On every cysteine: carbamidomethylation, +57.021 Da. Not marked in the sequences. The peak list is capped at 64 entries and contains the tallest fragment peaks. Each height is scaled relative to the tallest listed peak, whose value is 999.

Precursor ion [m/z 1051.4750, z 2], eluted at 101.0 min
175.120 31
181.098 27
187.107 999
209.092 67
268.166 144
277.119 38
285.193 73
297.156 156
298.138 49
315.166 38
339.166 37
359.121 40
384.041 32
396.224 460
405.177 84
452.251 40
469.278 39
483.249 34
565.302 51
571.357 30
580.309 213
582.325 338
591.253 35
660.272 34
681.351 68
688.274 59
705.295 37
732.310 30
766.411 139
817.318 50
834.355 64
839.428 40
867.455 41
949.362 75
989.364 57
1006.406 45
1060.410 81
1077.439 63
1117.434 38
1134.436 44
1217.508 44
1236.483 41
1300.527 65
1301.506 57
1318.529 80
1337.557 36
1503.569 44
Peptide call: AGFEWNEDGAGTTPSPGLQPA (almost certain)
Mods: none
Chemical formula: C92H132N24O33
Theoretical neutral mass: 2100.9389 Da
Precursor mass error: -1.6 ppm
Bonds covered: 13 of 20
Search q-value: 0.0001
Organism: Homo sapiens
Specificity: one end was not made by the enzyme
Order taken from the database: A1-E4, P14-S15, P16-L18, P20-A21
Labelled peaks: 187.107 is y2; 315.166 is y3; 582.325 is y6; 766.411 is y8; 867.455 is y9; 405.177 is b4; 591.253 is b5; 705.295 is b6; 834.355 is b7; 949.362 is b8; 1006.406 is b9; 1077.439 is b10; 1134.436 is b11; 297.156 is y3-18; 298.138 is y3-17; 565.302 is y6-17; 688.274 is b6-17; 817.318 is b7-17; 989.364 is b9-17; 1060.410 is b10-17; 1117.434 is b11-17; 1217.508 is b12-18; 1318.529 is b13-18; 268.166 is int. PGL; 277.119 is int. FE; 339.166 is int. PSPG; 359.121 is int. NED; 396.224 is int. PGLQ; 452.251 is int. PSPGL; 580.309 is int. PSPGLQ

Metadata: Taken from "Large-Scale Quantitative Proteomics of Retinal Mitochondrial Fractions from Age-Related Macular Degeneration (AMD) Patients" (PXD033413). Taxonomy: Homo sapiens. Sample conditions: material: retinal pigment epithelium, organelle-enriched fraction; clinical group: early AMD (Minnesota Grading System stage 2). Digestion was done with trypsin. Instrument | Orbitrap Fusion Lumos.